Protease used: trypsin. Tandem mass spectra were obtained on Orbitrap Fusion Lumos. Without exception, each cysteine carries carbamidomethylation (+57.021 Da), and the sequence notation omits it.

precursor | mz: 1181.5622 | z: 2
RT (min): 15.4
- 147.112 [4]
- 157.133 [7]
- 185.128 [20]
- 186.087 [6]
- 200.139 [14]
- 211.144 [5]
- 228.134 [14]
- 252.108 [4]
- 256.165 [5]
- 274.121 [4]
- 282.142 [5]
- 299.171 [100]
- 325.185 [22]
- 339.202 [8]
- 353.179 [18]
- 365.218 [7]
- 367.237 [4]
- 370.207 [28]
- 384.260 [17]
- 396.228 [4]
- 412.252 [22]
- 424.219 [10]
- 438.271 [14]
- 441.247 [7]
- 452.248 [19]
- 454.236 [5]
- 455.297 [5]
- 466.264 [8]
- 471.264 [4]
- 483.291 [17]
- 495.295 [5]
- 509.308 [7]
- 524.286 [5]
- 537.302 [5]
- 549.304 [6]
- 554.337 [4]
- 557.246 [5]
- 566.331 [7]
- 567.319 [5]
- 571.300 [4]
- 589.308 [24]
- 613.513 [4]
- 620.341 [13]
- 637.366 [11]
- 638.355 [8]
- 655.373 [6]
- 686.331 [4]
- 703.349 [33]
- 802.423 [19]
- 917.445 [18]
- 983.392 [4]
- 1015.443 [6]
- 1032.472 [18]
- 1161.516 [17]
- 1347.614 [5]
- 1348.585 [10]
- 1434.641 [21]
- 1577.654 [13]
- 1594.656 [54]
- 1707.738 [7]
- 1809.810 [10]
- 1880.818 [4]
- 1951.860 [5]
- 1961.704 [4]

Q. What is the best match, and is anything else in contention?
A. LANLAATICSWEDDVNHSFAK
Confidence: high

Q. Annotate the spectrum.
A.
* 147.11 = y1
* 157.13 = a2
* 185.13 = b2
* 186.09 = internal AN
* 200.14 = y2-H2O
* 228.13 = internal NL
* 252.11 = internal NH
* 256.17 = internal LAA
* 274.12 = internal IC
* 282.14 = b3-NH3
* 299.17 = b3
* 365.22 = y3
* 370.21 = internal ANLA
* 384.26 = a4
* 412.25 = b4
* 452.25 = y4
* 455.30 = a5
* 466.26 = b5-NH3
* 483.29 = b5
* 537.30 = b6-NH3
* 571.30 = y5-H2O
* 589.31 = y5
* 637.37 = b7-H2O
* 638.36 = b7-NH3
* 655.37 = b7
* 703.35 = y6
* 802.42 = y7
* 917.45 = y8
* 1015.44 = y9-NH3
* 1032.47 = y9
* 1161.52 = y10
* 1594.66 = y13
* 1707.74 = y14

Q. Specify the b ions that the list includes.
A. b2, b3, b4, b5 and b7.